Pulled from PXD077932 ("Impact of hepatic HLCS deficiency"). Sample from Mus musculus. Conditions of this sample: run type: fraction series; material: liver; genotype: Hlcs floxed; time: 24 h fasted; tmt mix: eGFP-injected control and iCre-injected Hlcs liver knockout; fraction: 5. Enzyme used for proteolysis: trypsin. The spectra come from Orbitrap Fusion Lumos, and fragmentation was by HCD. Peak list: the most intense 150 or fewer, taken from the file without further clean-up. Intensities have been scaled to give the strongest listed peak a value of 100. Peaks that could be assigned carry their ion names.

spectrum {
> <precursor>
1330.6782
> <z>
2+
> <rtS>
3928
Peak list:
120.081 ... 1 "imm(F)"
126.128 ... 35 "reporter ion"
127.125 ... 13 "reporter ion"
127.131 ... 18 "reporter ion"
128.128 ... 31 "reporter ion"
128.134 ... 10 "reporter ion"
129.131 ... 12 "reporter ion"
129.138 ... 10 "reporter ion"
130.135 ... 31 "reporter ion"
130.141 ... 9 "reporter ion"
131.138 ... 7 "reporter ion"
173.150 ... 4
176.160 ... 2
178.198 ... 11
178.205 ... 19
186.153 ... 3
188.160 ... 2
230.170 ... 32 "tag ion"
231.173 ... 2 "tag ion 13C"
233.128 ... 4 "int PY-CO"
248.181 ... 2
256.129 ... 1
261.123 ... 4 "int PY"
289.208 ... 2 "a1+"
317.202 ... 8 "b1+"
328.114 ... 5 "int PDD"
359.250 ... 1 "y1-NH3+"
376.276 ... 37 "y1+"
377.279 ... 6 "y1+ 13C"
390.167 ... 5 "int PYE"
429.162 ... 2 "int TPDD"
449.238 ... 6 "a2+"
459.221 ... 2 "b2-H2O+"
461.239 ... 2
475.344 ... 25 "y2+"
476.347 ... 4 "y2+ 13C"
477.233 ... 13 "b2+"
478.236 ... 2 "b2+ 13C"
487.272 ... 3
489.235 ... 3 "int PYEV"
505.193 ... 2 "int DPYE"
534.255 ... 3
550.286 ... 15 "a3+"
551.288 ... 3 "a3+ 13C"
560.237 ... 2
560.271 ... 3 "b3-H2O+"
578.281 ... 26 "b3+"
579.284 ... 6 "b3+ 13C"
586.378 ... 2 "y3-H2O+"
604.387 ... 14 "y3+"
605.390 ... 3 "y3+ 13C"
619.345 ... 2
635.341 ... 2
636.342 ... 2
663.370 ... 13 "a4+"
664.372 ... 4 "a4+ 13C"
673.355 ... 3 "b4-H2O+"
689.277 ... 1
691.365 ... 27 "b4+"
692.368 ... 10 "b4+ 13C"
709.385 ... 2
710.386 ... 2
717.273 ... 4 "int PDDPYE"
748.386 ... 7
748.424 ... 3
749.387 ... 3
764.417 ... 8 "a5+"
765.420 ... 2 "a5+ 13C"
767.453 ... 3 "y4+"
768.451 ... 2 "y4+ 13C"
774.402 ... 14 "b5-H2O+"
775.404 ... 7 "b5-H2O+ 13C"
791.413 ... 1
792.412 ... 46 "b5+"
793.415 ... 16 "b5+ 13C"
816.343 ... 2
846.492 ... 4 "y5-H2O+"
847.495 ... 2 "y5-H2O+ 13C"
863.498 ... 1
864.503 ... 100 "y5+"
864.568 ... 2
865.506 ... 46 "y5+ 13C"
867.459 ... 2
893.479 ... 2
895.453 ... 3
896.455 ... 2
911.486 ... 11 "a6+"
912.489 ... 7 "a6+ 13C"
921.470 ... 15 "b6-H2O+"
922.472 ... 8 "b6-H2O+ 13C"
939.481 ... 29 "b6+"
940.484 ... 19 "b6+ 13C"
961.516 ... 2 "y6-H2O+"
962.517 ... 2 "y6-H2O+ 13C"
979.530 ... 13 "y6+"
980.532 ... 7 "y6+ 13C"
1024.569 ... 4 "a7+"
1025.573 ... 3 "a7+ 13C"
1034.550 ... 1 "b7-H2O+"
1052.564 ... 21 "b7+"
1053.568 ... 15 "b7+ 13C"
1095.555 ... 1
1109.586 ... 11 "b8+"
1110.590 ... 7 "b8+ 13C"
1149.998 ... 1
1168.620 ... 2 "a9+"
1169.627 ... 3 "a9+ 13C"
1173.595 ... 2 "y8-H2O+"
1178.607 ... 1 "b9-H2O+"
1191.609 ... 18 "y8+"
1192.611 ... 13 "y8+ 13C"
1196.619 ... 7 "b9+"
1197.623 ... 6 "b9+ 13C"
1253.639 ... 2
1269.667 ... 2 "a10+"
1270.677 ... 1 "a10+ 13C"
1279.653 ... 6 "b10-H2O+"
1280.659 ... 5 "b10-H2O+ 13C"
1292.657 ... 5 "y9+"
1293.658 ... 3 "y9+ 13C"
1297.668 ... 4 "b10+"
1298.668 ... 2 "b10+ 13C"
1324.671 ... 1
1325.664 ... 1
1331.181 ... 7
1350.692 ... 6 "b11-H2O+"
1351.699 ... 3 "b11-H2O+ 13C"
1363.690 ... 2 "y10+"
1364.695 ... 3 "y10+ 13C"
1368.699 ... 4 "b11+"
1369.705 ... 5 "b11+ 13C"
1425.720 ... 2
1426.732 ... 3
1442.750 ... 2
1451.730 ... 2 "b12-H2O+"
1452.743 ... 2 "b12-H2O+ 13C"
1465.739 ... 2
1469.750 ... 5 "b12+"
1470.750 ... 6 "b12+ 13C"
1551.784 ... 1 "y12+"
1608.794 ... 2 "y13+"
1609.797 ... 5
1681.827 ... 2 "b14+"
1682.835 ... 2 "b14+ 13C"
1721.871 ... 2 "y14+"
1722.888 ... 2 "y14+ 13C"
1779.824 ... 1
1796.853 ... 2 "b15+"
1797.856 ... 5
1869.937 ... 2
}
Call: [TMT6plex]-SC[Carbamidomethyl]TLTFLGSTATPDDPYEVK[TMT6plex]
Certainty: 99%
PTMs: a TMT 6/10/11-plex tag on the N-terminus, carbamidomethylation on C2 and a TMT 6/10/11-plex tag on K20
Calculated mass: 2659.3457 Da
Precursor mass error: -1.4 ppm
Explained intensity: 89%
Bonds covered: 18 of 19
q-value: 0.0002
From protein: N-acyl-aromatic-L-amino acid amidohydrolase (carboxylate-forming) (Acy3, Q91XE4)
Position in protein: 72-91
Species: Mus musculus
Precursor neutral mass: 2659.342 Da